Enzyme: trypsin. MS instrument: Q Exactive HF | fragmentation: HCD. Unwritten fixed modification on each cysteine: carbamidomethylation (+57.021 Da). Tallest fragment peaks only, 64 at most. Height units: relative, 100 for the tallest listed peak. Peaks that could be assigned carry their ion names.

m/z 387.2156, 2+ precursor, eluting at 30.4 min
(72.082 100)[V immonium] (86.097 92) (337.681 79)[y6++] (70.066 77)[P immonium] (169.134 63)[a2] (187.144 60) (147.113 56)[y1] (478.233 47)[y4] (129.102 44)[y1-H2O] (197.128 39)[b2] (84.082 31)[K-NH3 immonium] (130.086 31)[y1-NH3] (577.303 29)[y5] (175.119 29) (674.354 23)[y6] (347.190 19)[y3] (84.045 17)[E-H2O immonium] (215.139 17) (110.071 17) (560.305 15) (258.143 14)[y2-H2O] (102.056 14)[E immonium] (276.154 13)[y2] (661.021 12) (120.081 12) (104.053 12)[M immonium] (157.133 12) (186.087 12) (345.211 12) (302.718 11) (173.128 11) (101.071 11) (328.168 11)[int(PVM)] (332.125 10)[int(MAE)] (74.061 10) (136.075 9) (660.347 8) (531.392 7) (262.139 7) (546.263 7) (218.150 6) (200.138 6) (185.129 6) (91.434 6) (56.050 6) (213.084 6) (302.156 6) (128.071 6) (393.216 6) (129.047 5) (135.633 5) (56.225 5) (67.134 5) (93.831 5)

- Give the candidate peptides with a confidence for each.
  1) VPVMAEK (prob. 99%)

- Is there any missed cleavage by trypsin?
  There are none.